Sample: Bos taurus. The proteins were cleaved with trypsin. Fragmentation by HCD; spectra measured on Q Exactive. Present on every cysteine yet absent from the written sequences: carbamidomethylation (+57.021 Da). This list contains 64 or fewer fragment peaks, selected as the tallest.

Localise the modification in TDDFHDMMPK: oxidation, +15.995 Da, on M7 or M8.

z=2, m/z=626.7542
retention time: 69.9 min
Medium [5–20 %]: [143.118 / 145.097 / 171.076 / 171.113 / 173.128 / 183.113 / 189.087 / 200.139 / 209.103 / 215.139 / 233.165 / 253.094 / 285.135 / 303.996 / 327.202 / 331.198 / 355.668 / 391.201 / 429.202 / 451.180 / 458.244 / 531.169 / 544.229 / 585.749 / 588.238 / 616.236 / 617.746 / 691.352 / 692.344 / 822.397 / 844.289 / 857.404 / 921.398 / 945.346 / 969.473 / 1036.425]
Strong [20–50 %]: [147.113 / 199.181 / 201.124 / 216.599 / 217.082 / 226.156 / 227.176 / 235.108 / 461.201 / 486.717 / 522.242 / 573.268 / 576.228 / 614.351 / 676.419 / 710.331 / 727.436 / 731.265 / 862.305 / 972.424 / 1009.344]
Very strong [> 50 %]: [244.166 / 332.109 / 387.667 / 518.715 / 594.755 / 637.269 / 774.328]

On the basis of y3 at 391.201 and b7 at 862.305, the site that fits is M8, not M7. The modification is assigned to M8: TDDFHDMM[Oxidation]PK.

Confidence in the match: 0.99
Ions assigned: {"244.166": "y2", "332.109": "b3", "594.755": "parent-CH4SO++", "774.328": "y6", "387.667": "y6++", "637.269": "y5", "518.715": "y8++", "710.331": "y6-CH4SO", "461.201": "y7++", "217.082": "b2", "522.242": "y4", "731.265": "b6", "573.268": "y5-CH4SO", "226.156": "y2-H2O", "1009.344": "b8", "147.113": "y1", "486.717": "y8-CH4SO++", "862.305": "b7", "576.228": "y9++", "972.424": "y8-CH4SO", "588.238": "a5", "616.236": "b5", "617.746": "parent-H2O++", "458.244": "y4-CH4SO", "945.346": "b8-CH4SO", "544.229": "y9-CH4SO++", "189.087": "a2", "429.202": "y7-CH4SO++", "391.201": "y3", "921.398": "y7", "857.404": "y7-CH4SO", "355.668": "y6-CH4SO++", "1036.425": "y8", "285.135": "int. FH", "844.289": "b7-H2O", "253.094": "int. HD", "531.169": "int. HDMM[Oxidation]", "327.202": "y3-CH4SO"}